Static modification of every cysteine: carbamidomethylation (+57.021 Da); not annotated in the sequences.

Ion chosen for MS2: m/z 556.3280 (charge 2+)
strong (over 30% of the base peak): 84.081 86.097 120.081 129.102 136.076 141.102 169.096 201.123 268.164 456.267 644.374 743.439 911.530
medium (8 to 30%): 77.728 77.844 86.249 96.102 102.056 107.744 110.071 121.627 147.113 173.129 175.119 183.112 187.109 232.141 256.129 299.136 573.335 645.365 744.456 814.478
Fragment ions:
175.119 → y1 +R
232.141 → y2 +G
573.335 → y5 +EVI
644.374 → y6 +A
743.439 → y7 +V
814.478 → y8 +A
911.530 → y9 +P
456.267 → y9^2
201.123 → b2 +IS
183.112 → b2-H2O
173.129 → a2
141.102 → internal-PA-CO
169.096 → internal-PA
256.129 → internal-SPA
268.164 → internal-PAV
86.097 → Imm-L/I
102.056 → Imm-E
Top candidate: ISPAVAEVIGR, very strong
Modifications: none
Formula: C49H86N14O15
Monoisotopic mass: 1110.6397 Da
Explained intensity: 67%
Bond coverage: 7 of 10
Source protein: FAD-binding PCMH-type domain-containing protein (ASPBRDRAFT_72631, A0A1L9URC6)
Residues: 325-335
Taxon: Aspergillus brasiliensis
Observed mass: 1110.641 Da

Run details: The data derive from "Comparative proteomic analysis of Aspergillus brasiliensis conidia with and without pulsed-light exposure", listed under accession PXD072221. The sample is from Aspergillus brasiliensis CBS 101740. Sample details: strain: CBS 101740; material: conidia; treatment: pulsed light; dose: 1.24 J/cm2. Protease for the digest: trypsin. Measurements were performed with Q Exactive HF as the instrument.